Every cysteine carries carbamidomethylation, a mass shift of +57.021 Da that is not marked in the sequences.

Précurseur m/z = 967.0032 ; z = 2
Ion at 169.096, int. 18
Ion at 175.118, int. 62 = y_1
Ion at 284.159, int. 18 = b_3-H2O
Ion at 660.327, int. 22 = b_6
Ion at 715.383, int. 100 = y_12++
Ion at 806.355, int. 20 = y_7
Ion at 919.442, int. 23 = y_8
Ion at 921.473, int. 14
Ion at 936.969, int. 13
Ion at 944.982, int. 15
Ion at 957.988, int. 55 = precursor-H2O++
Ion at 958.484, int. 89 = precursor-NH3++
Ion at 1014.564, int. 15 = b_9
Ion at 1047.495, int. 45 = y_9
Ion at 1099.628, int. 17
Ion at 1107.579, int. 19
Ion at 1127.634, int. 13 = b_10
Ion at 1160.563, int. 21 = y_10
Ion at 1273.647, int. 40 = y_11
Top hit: STLSDRLIQLCGNVSNR (90%)
PTMs: only the fixed ones
Theoretical neutral mass: 1931.9847 Da
Error: +3.7 ppm
Explained intensity: 85%
Cleavages seen: 7 of 16
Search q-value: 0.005
Observed mass: 1931.992 Da
Order not fixed by the main ion series: S1-D5, C11-N16

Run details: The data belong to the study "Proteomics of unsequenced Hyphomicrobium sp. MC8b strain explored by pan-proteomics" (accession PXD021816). Sample organism: Hyphomicrobium sp. MC8b. Sample conditions: strain: MC8b; material: cells; medium: mineral minimal medium; time: exponential phase; genome: PRJEB40967. Peptides were generated by digestion with trypsin. MS instrument: Q Exactive HF.